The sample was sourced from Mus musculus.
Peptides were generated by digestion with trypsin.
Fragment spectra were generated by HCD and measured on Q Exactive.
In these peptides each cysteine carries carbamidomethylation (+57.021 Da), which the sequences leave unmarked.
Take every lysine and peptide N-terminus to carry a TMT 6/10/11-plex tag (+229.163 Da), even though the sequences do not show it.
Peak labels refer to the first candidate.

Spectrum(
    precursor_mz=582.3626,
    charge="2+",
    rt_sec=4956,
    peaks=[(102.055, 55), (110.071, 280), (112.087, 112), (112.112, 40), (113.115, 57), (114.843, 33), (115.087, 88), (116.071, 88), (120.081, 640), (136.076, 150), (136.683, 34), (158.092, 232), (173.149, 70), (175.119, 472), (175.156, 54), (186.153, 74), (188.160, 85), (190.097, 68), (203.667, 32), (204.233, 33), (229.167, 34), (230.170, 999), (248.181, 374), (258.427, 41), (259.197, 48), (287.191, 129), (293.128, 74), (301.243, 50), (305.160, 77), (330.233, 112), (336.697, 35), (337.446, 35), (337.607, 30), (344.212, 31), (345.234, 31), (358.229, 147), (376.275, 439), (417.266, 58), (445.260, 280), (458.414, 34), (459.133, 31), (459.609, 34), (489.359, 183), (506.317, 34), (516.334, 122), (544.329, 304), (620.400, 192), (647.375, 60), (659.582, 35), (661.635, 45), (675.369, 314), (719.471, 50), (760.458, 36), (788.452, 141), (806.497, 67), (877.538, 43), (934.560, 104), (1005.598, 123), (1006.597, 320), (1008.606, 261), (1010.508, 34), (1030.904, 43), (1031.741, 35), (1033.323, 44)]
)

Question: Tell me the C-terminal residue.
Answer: Lysine, K.

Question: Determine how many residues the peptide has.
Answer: A total of 7 residues.

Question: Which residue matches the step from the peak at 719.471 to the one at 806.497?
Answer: Difference 87.026, in line with serine (S) (residue mass 87.032).

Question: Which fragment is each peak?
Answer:
* 376.275 = y(1)
* 489.359 = y(2)
* 620.400 = y(3)
* 719.471 = y(4)
* 806.497 = y(5)
* 877.538 = y(6)
* 287.191 = b(1)
* 358.229 = b(2)
* 445.260 = b(3)
* 544.329 = b(4)
* 675.369 = b(5)
* 788.452 = b(6)
* 259.197 = a(1)
* 330.233 = a(2)
* 417.266 = a(3)
* 516.334 = a(4)
* 647.375 = a(5)
* 760.458 = a(6)
* 230.170 = tag ion

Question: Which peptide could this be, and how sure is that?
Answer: {"GASVMLK": "99%"}

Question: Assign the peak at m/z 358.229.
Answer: Assignment for m/z 358.229: b(2), i.e. the first 2 residues (GA), charge 1+.

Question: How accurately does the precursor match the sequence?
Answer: We calculate m/z 582.3648, so the error is -3.7 ppm.

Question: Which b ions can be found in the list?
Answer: b1, b2, b3, b4, b5 and b6.